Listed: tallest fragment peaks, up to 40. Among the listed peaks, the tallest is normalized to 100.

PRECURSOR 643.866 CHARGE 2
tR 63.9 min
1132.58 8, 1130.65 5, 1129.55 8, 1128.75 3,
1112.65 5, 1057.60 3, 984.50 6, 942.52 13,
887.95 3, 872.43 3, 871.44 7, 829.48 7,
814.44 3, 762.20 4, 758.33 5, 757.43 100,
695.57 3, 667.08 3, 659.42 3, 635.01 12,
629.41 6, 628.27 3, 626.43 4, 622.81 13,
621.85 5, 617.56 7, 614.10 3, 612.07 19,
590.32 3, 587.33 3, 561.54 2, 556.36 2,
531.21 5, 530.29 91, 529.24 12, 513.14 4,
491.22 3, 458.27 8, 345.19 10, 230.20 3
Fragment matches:
  530.29 y5+
  829.48 y8+ +ALD
  942.52 y9+ +L
  345.19 b1+ +[TMT6plex]-D
  458.27 b2+ +L
  529.24 b3+ +A
  757.43 b5+ +LD
  814.44 b6+ +G
  871.44 b7+ +G
  984.50 b8+ +L
  1112.65 b9+ +Q
  628.27 y6-NH3+
  635.01 precursor-H2O++
  531.21 y5+ iso1
  872.43 b7+ iso1
Sequence: [TMT6plex]-DLALDGGLQR
Match confidence: secure, 99%
Modifications: a TMT 6/10/11-plex tag on the N-terminus; Chemical formula: C52[13C]4H96N15[15N]O18; Explained intensity: 70%; Backbone bonds with an ion: 8 of 9; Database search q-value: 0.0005; Organism: Homo sapiens; Residues whose order the peaks leave open: L4-D5

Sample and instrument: The sample was taken from Homo sapiens. Conditions of this sample: fraction: 18. Proteins were proteolysed with trypsin. Acquired on Orbitrap Fusion Lumos with CID. MS2 resolution: low (0.5 m/z tolerance).